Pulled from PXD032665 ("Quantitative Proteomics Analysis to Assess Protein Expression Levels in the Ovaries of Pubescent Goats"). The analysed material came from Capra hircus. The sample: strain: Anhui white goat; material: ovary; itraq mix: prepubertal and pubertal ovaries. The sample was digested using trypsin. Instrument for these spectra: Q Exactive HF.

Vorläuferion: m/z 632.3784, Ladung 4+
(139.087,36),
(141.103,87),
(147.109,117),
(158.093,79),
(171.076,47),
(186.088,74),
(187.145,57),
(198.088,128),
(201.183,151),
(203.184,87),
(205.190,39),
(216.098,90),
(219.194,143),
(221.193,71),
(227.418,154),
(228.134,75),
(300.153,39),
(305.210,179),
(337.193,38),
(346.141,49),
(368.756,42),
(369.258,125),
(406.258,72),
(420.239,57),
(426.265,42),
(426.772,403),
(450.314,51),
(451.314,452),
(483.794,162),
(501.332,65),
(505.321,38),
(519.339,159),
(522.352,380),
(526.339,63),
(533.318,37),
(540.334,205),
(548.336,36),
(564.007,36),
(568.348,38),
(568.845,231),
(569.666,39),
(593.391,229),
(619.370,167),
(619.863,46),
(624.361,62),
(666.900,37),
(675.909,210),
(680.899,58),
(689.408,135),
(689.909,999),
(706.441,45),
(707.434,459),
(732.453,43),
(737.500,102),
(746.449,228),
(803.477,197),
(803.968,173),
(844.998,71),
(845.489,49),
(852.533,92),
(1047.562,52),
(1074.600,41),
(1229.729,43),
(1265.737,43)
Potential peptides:
1) [iTRAQ8plex]-K[iTRAQ8plex]N[Deamidated]NLGELINTLNAAK[iTRAQ8plex], 0.99
Molecular formula: C90[13C]21H192N29[15N]3O33; Calculated monoisotopic mass: 2525.4945 Da; Precursor error: -4.0 ppm; Bonds covered: 13 of 14; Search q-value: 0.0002; Order not fixed by the main ion series: T10-L11
Annotated peaks:
(139.087,36) n/a,
(141.103,87) n/a,
(147.109,117) n/a,
(158.093,79) internal NA-CO,
(171.076,47) n/a,
(186.088,74) internal NA,
(187.145,57) n/a,
(198.088,128) internal NT-H2O,
(201.183,151) n/a,
(203.184,87) n/a,
(205.190,39) n/a,
(216.098,90) internal NT,
(219.194,143) n/a,
(221.193,71) n/a,
(227.418,154) n/a,
(228.134,75) internal NL,
(300.153,39) internal LGE,
(305.210,179) cleaved tag,
(337.193,38) n/a,
(346.141,49) n/a,
(368.756,42) n/a,
(369.258,125) b1^2,
(406.258,72) n/a,
(420.239,57) n/a,
(426.265,42) n/a,
(426.772,403) b2^2,
(450.314,51) n/a,
(451.314,452) y1,
(483.794,162) b3^2,
(501.332,65) n/a,
(505.321,38) y2-NH3,
(519.339,159) n/a,
(522.352,380) y2,
(526.339,63) n/a,
(533.318,37) n/a,
(540.334,205) b4^2,
(548.336,36) n/a,
(564.007,36) n/a,
(568.348,38) n/a,
(568.845,231) b5^2,
(569.666,39) n/a,
(593.391,229) y3,
(619.370,167) n/a,
(619.863,46) n/a,
(624.361,62) b6-H2O^2,
(666.900,37) n/a,
(675.909,210) n/a,
(680.899,58) b7-H2O^2,
(689.408,135) n/a,
(689.909,999) b7^2,
(706.441,45) n/a,
(707.434,459) y4,
(732.453,43) n/a,
(737.500,102) b1,
(746.449,228) b8^2,
(803.477,197) b9^2,
(803.968,173) n/a,
(844.998,71) b10-H2O^2,
(845.489,49) b10-NH3^2,
(852.533,92) b2,
(1047.562,52) n/a,
(1074.600,41) n/a,
(1229.729,43) n/a,
(1265.737,43) b6